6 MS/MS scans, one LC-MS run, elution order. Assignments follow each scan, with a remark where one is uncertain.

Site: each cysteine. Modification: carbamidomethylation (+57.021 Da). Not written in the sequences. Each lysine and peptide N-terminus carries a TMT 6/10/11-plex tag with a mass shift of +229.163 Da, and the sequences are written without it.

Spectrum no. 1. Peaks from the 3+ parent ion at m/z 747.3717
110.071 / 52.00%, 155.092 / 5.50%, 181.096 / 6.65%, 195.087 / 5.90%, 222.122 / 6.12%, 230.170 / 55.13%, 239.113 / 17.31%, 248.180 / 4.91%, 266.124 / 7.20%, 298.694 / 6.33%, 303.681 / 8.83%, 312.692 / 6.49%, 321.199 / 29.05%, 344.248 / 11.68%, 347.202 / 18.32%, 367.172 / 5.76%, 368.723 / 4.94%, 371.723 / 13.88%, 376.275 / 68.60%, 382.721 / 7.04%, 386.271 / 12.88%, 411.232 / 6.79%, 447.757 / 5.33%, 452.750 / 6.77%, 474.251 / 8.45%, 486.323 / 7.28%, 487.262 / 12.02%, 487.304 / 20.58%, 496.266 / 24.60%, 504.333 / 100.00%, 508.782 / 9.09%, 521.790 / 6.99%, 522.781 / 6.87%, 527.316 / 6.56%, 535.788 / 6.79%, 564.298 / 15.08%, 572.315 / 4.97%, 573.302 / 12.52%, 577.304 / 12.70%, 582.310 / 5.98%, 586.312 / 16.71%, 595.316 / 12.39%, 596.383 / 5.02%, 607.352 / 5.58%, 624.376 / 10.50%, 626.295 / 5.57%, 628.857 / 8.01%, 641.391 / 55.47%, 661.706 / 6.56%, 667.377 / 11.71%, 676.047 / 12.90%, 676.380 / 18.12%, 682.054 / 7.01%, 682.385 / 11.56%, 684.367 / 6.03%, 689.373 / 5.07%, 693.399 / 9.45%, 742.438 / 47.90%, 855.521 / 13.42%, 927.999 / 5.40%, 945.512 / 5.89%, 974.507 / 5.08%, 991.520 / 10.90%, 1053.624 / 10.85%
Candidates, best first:
1) RTHS(ph)AGTS(ph)PTITHQK (more likely than not, 70%)
2) RTHS(ph)AGT(ph)SPTITHQK (less likely, 25%)
Protein match: Insulin receptor substrate 1 (IRS1, P35568); Position in protein: 524-538
Annotation for the leading candidate:
110.071 / 52.00% immonium H, 155.092 / 5.50% n/a, 181.096 / 6.65% n/a, 195.087 / 5.90% n/a, 222.122 / 6.12% n/a, 230.170 / 55.13% whole tag, 239.113 / 17.31% internal TH, 248.180 / 4.91% n/a, 266.124 / 7.20% internal HQ, 298.694 / 6.33% n/a, 303.681 / 8.83% n/a, 312.692 / 6.49% b3++, 321.199 / 29.05% y3++, 344.248 / 11.68% n/a, 347.202 / 18.32% b4-H3PO4++, 367.172 / 5.76% internal THQ, 368.723 / 4.94% n/a, 371.723 / 13.88% y4++, 376.275 / 68.60% y1, 382.721 / 7.04% b5-H3PO4++, 386.271 / 12.88% b1, 411.232 / 6.79% b6-H3PO4++, 447.757 / 5.33% n/a, 452.750 / 6.77% n/a, 474.251 / 8.45% n/a, 486.323 / 7.28% y2-H2O, 487.262 / 12.02% n/a, 487.304 / 20.58% y2-NH3, 496.266 / 24.60% n/a, 504.333 / 100.00% y2, 508.782 / 9.09% n/a, 521.790 / 6.99% n/a, 522.781 / 6.87% n/a, 527.316 / 6.56% y7++, 535.788 / 6.79% n/a, 564.298 / 15.08% n/a, 572.315 / 4.97% n/a, 573.302 / 12.52% n/a, 577.304 / 12.70% n/a, 582.310 / 5.98% n/a, 586.312 / 16.71% n/a, 595.316 / 12.39% n/a, 596.383 / 5.02% a3, 607.352 / 5.58% b3-NH3, 624.376 / 10.50% b3, 626.295 / 5.57% n/a, 628.857 / 8.01% n/a, 641.391 / 55.47% y3, 661.706 / 6.56% n/a, 667.377 / 11.71% n/a, 676.047 / 12.90% n/a, 676.380 / 18.12% y11-H3PO4++, 682.054 / 7.01% n/a, 682.385 / 11.56% n/a, 684.367 / 6.03% n/a, 689.373 / 5.07% n/a, 693.399 / 9.45% b4-H3PO4, 742.438 / 47.90% y4, 855.521 / 13.42% y5, 927.999 / 5.40% n/a, 945.512 / 5.89% n/a, 974.507 / 5.08% n/a, 991.520 / 10.90% n/a, 1053.624 / 10.85% y7

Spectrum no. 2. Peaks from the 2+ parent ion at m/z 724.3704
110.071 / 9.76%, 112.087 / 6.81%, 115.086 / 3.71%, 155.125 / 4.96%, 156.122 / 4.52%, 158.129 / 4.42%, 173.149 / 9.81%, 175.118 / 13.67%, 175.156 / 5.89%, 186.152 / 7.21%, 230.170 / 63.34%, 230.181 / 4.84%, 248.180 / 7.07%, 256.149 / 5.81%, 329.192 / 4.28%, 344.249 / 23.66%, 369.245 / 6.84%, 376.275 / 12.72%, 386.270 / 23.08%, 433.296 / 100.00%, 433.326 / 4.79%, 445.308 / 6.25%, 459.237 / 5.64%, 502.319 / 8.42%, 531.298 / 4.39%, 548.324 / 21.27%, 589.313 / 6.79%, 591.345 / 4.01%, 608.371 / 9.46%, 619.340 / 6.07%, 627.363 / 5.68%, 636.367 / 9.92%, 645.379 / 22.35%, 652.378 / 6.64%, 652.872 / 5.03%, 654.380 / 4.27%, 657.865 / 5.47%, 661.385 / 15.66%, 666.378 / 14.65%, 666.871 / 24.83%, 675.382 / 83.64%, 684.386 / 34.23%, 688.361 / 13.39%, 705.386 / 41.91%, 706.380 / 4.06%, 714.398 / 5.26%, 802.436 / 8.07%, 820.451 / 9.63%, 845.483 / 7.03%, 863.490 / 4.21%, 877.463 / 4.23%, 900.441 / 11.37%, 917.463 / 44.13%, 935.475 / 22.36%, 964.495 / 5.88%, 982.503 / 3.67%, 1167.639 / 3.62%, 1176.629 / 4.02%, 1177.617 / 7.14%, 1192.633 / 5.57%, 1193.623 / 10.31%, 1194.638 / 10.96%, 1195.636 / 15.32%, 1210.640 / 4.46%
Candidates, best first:
1) RSYS(ph)PDGK (almost certain, 99%)
Protein match: Matrin-3 (MATR3, P43243); Position in protein: 595-602
Annotation:
110.071 / 9.76% n/a, 112.087 / 6.81% immonium R-NH3, 115.086 / 3.71% n/a, 155.125 / 4.96% n/a, 156.122 / 4.52% n/a, 158.129 / 4.42% n/a, 173.149 / 9.81% n/a, 175.118 / 13.67% n/a, 175.156 / 5.89% n/a, 186.152 / 7.21% n/a, 230.170 / 63.34% whole tag, 230.181 / 4.84% n/a, 248.180 / 7.07% n/a, 256.149 / 5.81% n/a, 329.192 / 4.28% n/a, 344.249 / 23.66% n/a, 369.245 / 6.84% n/a, 376.275 / 12.72% y1, 386.270 / 23.08% b1, 433.296 / 100.00% y2, 433.326 / 4.79% n/a, 445.308 / 6.25% a2, 459.237 / 5.64% b6-H3PO4++, 502.319 / 8.42% n/a, 531.298 / 4.39% y3-NH3, 548.324 / 21.27% y3, 589.313 / 6.79% n/a, 591.345 / 4.01% n/a, 608.371 / 9.46% a3, 619.340 / 6.07% b3-NH3, 627.363 / 5.68% y4-H2O, 636.367 / 9.92% b3, 645.379 / 22.35% y4, 652.378 / 6.64% n/a, 652.872 / 5.03% n/a, 654.380 / 4.27% n/a, 657.865 / 5.47% n/a, 661.385 / 15.66% n/a, 666.378 / 14.65% n/a, 666.871 / 24.83% n/a, 675.382 / 83.64% parent-H3PO4++, 684.386 / 34.23% n/a, 688.361 / 13.39% n/a, 705.386 / 41.91% b4-H3PO4, 706.380 / 4.06% n/a, 714.398 / 5.26% y5-H3PO4, 802.436 / 8.07% b5-H3PO4, 820.451 / 9.63% n/a, 845.483 / 7.03% n/a, 863.490 / 4.21% n/a, 877.463 / 4.23% y6-H3PO4, 900.441 / 11.37% n/a, 917.463 / 44.13% b6-H3PO4, 935.475 / 22.36% n/a, 964.495 / 5.88% y7-H3PO4, 982.503 / 3.67% n/a, 1167.639 / 3.62% n/a, 1176.629 / 4.02% n/a, 1177.617 / 7.14% n/a, 1192.633 / 5.57% n/a, 1193.623 / 10.31% n/a, 1194.638 / 10.96% n/a, 1195.636 / 15.32% n/a, 1210.640 / 4.46% n/a

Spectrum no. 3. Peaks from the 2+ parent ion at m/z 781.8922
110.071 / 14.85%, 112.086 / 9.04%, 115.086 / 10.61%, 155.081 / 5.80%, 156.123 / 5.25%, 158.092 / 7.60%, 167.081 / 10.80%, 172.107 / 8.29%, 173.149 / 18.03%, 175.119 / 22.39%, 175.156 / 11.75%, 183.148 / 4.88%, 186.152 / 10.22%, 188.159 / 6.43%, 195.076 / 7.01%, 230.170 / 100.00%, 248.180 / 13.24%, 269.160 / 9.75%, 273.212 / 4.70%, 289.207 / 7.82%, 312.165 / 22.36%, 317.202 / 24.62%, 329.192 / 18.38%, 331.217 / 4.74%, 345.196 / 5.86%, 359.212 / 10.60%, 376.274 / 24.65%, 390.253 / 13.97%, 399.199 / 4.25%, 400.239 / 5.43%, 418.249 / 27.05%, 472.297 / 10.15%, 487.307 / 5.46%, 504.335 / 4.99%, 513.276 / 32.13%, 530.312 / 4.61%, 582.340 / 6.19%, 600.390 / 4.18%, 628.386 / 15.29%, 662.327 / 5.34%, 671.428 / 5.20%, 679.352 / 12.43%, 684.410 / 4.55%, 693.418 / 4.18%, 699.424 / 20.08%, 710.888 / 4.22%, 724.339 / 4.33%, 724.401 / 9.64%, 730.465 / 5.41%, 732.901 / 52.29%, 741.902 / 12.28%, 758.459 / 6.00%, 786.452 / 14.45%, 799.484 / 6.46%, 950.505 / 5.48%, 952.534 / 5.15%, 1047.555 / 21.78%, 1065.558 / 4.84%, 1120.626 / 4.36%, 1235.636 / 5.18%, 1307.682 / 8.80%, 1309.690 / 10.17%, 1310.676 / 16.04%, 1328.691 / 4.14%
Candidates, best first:
1) STPLASPS(ph)PSPGR (almost certain, 98%)
Protein match: Protein ELYS (AHCTF1, Q8WYP5); Position in protein: 1209-1221
Annotation:
110.071 / 14.85% n/a, 112.086 / 9.04% immonium R-NH3, 115.086 / 10.61% n/a, 155.081 / 5.80% internal PG, 156.123 / 5.25% n/a, 158.092 / 7.60% y1-NH3, 167.081 / 10.80% n/a, 172.107 / 8.29% n/a, 173.149 / 18.03% n/a, 175.119 / 22.39% y1, 175.156 / 11.75% n/a, 183.148 / 4.88% n/a, 186.152 / 10.22% n/a, 188.159 / 6.43% n/a, 195.076 / 7.01% n/a, 230.170 / 100.00% whole tag, 248.180 / 13.24% n/a, 269.160 / 9.75% n/a, 273.212 / 4.70% n/a, 289.207 / 7.82% a1, 312.165 / 22.36% y3-NH3, 317.202 / 24.62% b1, 329.192 / 18.38% y3, 331.217 / 4.74% n/a, 345.196 / 5.86% n/a, 359.212 / 10.60% n/a, 376.274 / 24.65% n/a, 390.253 / 13.97% a2, 399.199 / 4.25% y4-NH3, 400.239 / 5.43% b2-H2O, 418.249 / 27.05% b2, 472.297 / 10.15% n/a, 487.307 / 5.46% a3, 504.335 / 4.99% n/a, 513.276 / 32.13% y5, 530.312 / 4.61% n/a, 582.340 / 6.19% n/a, 600.390 / 4.18% a4, 628.386 / 15.29% b4, 662.327 / 5.34% n/a, 671.428 / 5.20% a5, 679.352 / 12.43% y7-H3PO4, 684.410 / 4.55% n/a, 693.418 / 4.18% n/a, 699.424 / 20.08% b5, 710.888 / 4.22% n/a, 724.339 / 4.33% n/a, 724.401 / 9.64% n/a, 730.465 / 5.41% n/a, 732.901 / 52.29% parent-H3PO4++, 741.902 / 12.28% n/a, 758.459 / 6.00% a6, 786.452 / 14.45% b6, 799.484 / 6.46% n/a, 950.505 / 5.48% y10-H3PO4, 952.534 / 5.15% b8-H3PO4, 1047.555 / 21.78% y11-H3PO4, 1065.558 / 4.84% n/a, 1120.626 / 4.36% n/a, 1235.636 / 5.18% n/a, 1307.682 / 8.80% n/a, 1309.690 / 10.17% n/a, 1310.676 / 16.04% n/a, 1328.691 / 4.14% n/a

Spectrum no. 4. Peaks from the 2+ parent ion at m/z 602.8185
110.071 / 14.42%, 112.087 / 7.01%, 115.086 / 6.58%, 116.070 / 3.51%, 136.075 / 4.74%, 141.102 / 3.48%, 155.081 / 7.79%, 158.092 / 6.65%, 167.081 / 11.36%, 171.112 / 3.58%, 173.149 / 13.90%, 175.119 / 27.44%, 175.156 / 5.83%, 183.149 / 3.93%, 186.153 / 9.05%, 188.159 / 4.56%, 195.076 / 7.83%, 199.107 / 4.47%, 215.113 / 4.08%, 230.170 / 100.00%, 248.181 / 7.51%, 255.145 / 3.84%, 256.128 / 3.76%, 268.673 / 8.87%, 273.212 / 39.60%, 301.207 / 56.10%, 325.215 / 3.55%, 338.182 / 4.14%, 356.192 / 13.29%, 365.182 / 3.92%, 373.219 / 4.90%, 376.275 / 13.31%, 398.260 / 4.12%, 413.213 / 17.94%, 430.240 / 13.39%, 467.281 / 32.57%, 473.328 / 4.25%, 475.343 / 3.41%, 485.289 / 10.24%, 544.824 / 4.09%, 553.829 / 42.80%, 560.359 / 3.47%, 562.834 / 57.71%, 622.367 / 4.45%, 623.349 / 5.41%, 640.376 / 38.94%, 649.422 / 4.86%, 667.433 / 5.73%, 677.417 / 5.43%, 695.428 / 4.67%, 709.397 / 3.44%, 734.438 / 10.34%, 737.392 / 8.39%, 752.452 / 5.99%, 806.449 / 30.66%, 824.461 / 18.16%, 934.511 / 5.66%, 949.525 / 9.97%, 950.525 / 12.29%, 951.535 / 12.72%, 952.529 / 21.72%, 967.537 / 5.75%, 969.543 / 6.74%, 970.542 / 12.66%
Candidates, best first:
1) APS(ph)PLGPTR (almost certain, 99%)
Protein match: Fanconi anemia core complex-associated protein 100 (FAAP100, Q0VG06); Position in protein: 665-673
Annotation:
110.071 / 14.42% n/a, 112.087 / 7.01% immonium R-NH3, 115.086 / 6.58% n/a, 116.070 / 3.51% n/a, 136.075 / 4.74% n/a, 141.102 / 3.48% n/a, 155.081 / 7.79% internal GP, 158.092 / 6.65% y1-NH3, 167.081 / 11.36% n/a, 171.112 / 3.58% internal LG, 173.149 / 13.90% n/a, 175.119 / 27.44% y1, 175.156 / 5.83% n/a, 183.149 / 3.93% n/a, 186.153 / 9.05% n/a, 188.159 / 4.56% n/a, 195.076 / 7.83% n/a, 199.107 / 4.47% internal PT, 215.113 / 4.08% n/a, 230.170 / 100.00% whole tag, 248.181 / 7.51% n/a, 255.145 / 3.84% n/a, 256.128 / 3.76% internal GPT, 268.673 / 8.87% n/a, 273.212 / 39.60% a1, 301.207 / 56.10% b1, 325.215 / 3.55% n/a, 338.182 / 4.14% n/a, 356.192 / 13.29% y3-NH3, 365.182 / 3.92% n/a, 373.219 / 4.90% y3, 376.275 / 13.31% n/a, 398.260 / 4.12% b2, 413.213 / 17.94% y4-NH3, 430.240 / 13.39% y4, 467.281 / 32.57% b3-H3PO4, 473.328 / 4.25% n/a, 475.343 / 3.41% n/a, 485.289 / 10.24% n/a, 544.824 / 4.09% n/a, 553.829 / 42.80% parent-H3PO4++, 560.359 / 3.47% n/a, 562.834 / 57.71% n/a, 622.367 / 4.45% y6-H2O, 623.349 / 5.41% y6-NH3, 640.376 / 38.94% y6, 649.422 / 4.86% n/a, 667.433 / 5.73% n/a, 677.417 / 5.43% b5-H3PO4, 695.428 / 4.67% n/a, 709.397 / 3.44% y7-H3PO4, 734.438 / 10.34% b6-H3PO4, 737.392 / 8.39% n/a, 752.452 / 5.99% n/a, 806.449 / 30.66% y8-H3PO4, 824.461 / 18.16% n/a, 934.511 / 5.66% n/a, 949.525 / 9.97% n/a, 950.525 / 12.29% n/a, 951.535 / 12.72% n/a, 952.529 / 21.72% n/a, 967.537 / 5.75% n/a, 969.543 / 6.74% n/a, 970.542 / 12.66% n/a

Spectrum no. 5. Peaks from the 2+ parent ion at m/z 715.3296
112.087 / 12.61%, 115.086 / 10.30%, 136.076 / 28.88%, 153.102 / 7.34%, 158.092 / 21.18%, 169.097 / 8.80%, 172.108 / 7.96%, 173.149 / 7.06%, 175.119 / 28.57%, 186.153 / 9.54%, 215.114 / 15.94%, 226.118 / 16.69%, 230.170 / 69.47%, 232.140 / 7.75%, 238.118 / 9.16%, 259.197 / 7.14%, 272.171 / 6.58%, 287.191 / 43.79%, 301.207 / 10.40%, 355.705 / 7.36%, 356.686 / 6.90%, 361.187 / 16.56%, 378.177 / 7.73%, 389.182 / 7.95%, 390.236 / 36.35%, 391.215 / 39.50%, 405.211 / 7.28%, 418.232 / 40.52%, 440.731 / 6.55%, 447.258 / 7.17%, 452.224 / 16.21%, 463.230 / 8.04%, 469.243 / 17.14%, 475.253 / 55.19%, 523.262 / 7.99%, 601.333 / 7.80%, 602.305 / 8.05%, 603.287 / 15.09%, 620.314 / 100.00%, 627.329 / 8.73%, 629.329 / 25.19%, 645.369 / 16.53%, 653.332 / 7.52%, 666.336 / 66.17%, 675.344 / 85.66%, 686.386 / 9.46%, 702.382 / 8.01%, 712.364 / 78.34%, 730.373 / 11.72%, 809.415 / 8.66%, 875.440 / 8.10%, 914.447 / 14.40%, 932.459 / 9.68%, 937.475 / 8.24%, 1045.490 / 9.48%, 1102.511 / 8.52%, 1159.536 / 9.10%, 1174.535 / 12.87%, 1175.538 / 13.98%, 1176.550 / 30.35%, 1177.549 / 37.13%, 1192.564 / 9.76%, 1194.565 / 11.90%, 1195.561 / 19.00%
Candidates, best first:
1) GMGPGT(ph)PAGYGR (almost certain, 99%)
Protein match: Splicing factor, proline- and glutamine-rich (SFPQ, P23246); Position in protein: 682-693
Annotation:
112.087 / 12.61% immonium R-NH3, 115.086 / 10.30% n/a, 136.076 / 28.88% immonium Y, 153.102 / 7.34% n/a, 158.092 / 21.18% y1-NH3, 169.097 / 8.80% internal PA, 172.108 / 7.96% n/a, 173.149 / 7.06% n/a, 175.119 / 28.57% y1, 186.153 / 9.54% n/a, 215.114 / 15.94% y2-NH3, 226.118 / 16.69% internal PAG, 230.170 / 69.47% whole tag, 232.140 / 7.75% y2, 238.118 / 9.16% n/a, 259.197 / 7.14% a1, 272.171 / 6.58% n/a, 287.191 / 43.79% b1, 301.207 / 10.40% n/a, 355.705 / 7.36% n/a, 356.686 / 6.90% n/a, 361.187 / 16.56% n/a, 378.177 / 7.73% y3-NH3, 389.182 / 7.95% internal PAGY, 390.236 / 36.35% a2, 391.215 / 39.50% n/a, 405.211 / 7.28% n/a, 418.232 / 40.52% b2, 440.731 / 6.55% n/a, 447.258 / 7.17% a3, 452.224 / 16.21% y4, 463.230 / 8.04% n/a, 469.243 / 17.14% n/a, 475.253 / 55.19% b3, 523.262 / 7.99% y5, 601.333 / 7.80% a5, 602.305 / 8.05% n/a, 603.287 / 15.09% y6-NH3, 620.314 / 100.00% y6, 627.329 / 8.73% n/a, 629.329 / 25.19% b5, 645.369 / 16.53% n/a, 653.332 / 7.52% n/a, 666.336 / 66.17% parent-H3PO4++, 675.344 / 85.66% n/a, 686.386 / 9.46% n/a, 702.382 / 8.01% n/a, 712.364 / 78.34% b6-H3PO4, 730.373 / 11.72% n/a, 809.415 / 8.66% b7-H3PO4, 875.440 / 8.10% n/a, 914.447 / 14.40% y10-H3PO4, 932.459 / 9.68% n/a, 937.475 / 8.24% b9-H3PO4, 1045.490 / 9.48% y11-H3PO4, 1102.511 / 8.52% n/a, 1159.536 / 9.10% n/a, 1174.535 / 12.87% n/a, 1175.538 / 13.98% n/a, 1176.550 / 30.35% n/a, 1177.549 / 37.13% n/a, 1192.564 / 9.76% n/a, 1194.565 / 11.90% n/a, 1195.561 / 19.00% n/a

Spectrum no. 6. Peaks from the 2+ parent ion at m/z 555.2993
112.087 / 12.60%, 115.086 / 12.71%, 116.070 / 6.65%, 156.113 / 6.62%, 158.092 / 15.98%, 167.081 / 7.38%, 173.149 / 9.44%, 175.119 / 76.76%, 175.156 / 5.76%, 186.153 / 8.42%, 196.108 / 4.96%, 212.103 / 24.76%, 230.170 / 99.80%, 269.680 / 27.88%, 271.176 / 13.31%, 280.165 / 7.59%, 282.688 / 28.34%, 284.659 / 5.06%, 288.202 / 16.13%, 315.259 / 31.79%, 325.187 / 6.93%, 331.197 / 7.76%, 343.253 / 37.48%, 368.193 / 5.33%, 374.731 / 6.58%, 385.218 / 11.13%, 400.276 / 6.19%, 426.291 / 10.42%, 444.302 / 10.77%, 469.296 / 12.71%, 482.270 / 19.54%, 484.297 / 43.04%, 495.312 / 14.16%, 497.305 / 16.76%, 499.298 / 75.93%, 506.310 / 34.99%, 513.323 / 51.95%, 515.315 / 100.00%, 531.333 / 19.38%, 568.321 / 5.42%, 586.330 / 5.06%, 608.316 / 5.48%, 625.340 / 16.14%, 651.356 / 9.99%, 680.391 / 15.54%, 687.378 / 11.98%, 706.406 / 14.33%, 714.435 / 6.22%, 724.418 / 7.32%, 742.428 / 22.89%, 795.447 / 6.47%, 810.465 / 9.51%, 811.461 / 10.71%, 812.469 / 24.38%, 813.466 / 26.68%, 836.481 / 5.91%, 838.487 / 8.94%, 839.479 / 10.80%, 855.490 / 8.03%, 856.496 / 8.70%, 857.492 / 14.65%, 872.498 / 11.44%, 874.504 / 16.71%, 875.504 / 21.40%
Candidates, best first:
1) ITS(ph)PNIR (highly likely, 95%)
Protein match: Transcription factor 20 (TCF20, Q9UGU0); Position in protein: 1359-1365
Annotation:
112.087 / 12.60% immonium R-NH3, 115.086 / 12.71% n/a, 116.070 / 6.65% n/a, 156.113 / 6.62% n/a, 158.092 / 15.98% y1-NH3, 167.081 / 7.38% n/a, 173.149 / 9.44% n/a, 175.119 / 76.76% y1, 175.156 / 5.76% n/a, 186.153 / 8.42% n/a, 196.108 / 4.96% n/a, 212.103 / 24.76% n/a, 230.170 / 99.80% whole tag, 269.680 / 27.88% n/a, 271.176 / 13.31% y2-NH3, 280.165 / 7.59% n/a, 282.688 / 28.34% n/a, 284.659 / 5.06% n/a, 288.202 / 16.13% y2, 315.259 / 31.79% a1, 325.187 / 6.93% internal PNI, 331.197 / 7.76% n/a, 343.253 / 37.48% b1, 368.193 / 5.33% n/a, 374.731 / 6.58% n/a, 385.218 / 11.13% y3-NH3, 400.276 / 6.19% n/a, 426.291 / 10.42% b2-H2O, 444.302 / 10.77% b2, 469.296 / 12.71% n/a, 482.270 / 19.54% y4-NH3, 484.297 / 43.04% n/a, 495.312 / 14.16% n/a, 497.305 / 16.76% n/a, 499.298 / 75.93% y4, 506.310 / 34.99% parent-H3PO4++, 513.323 / 51.95% b3-H3PO4, 515.315 / 100.00% n/a, 531.333 / 19.38% n/a, 568.321 / 5.42% y5-H3PO4, 586.330 / 5.06% n/a, 608.316 / 5.48% n/a, 625.340 / 16.14% n/a, 651.356 / 9.99% n/a, 680.391 / 15.54% n/a, 687.378 / 11.98% n/a, 706.406 / 14.33% n/a, 714.435 / 6.22% n/a, 724.418 / 7.32% b5-H3PO4, 742.428 / 22.89% n/a, 795.447 / 6.47% n/a, 810.465 / 9.51% n/a, 811.461 / 10.71% n/a, 812.469 / 24.38% n/a, 813.466 / 26.68% n/a, 836.481 / 5.91% n/a, 838.487 / 8.94% n/a, 839.479 / 10.80% n/a, 855.490 / 8.03% n/a, 856.496 / 8.70% n/a, 857.492 / 14.65% n/a, 872.498 / 11.44% n/a, 874.504 / 16.71% n/a, 875.504 / 21.40% n/a

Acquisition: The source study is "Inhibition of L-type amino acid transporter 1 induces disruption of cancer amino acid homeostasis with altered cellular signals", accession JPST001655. Material from Homo sapiens was analysed. Phosphoproteomics of three human biliary tract cancer cell lines treated briefly with the LAT1 inhibitor JPH203 versus untreated controls. Cells were treated for 15 or 30 minutes to find immediate phosphorylation signaling changes. Sample conditions: material: biliary tract cancer cells; strain: KKU-100; time: 15 min; extract: Fe(III)-IMAC phosphopeptide enrichment. Enzyme used for proteolysis: trypsin. Analysis was carried out on Q Exactive.